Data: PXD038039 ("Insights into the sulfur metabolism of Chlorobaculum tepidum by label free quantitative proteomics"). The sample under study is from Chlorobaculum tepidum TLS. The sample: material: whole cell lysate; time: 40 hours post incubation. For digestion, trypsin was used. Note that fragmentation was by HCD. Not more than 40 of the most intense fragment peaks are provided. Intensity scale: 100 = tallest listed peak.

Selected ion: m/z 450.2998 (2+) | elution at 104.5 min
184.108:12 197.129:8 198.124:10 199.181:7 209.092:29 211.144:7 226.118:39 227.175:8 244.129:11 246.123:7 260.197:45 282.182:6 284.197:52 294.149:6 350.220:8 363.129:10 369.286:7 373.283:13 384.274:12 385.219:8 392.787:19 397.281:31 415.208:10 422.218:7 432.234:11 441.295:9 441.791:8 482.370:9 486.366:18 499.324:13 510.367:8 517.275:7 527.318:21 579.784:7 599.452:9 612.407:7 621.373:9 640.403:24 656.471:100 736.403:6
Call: DKGLLLLK
ID confidence: very strong
Mods: none
Theoretical neutral mass: 898.5852 Da
Matched intensity: 70%
Cleavages seen: 6 of 7
Organism: Chlorobaculum tepidum
Neutral mass: 898.585 Da
Stretches of unproven order: L7-K8
Matched peaks:
184.108 12 none
197.129 8 none
198.124 10 none
199.181 7 int LL-CO
209.092 29 none
211.144 7 none
226.118 39 b2-H2O+
227.175 8 int LL
244.129 11 b2+
246.123 7 none
260.197 45 y2+
282.182 6 none
284.197 52 int GLL
294.149 6 none
350.220 8 none
363.129 10 none
369.286 7 none
373.283 13 y3+
384.274 12 y7-NH3++
385.219 8 none
392.787 19 y7++
397.281 31 int GLLL
415.208 10 none
422.218 7 none
432.234 11 none
441.295 9 parent-H2O++
441.791 8 parent-NH3++
482.370 9 none
486.366 18 y4+
499.324 13 a5+
510.367 8 none
517.275 7 none
527.318 21 b5+
579.784 7 none
599.452 9 y5+
612.407 7 a6+
621.373 9 none
640.403 24 b6+
656.471 100 y6+
736.403 6 none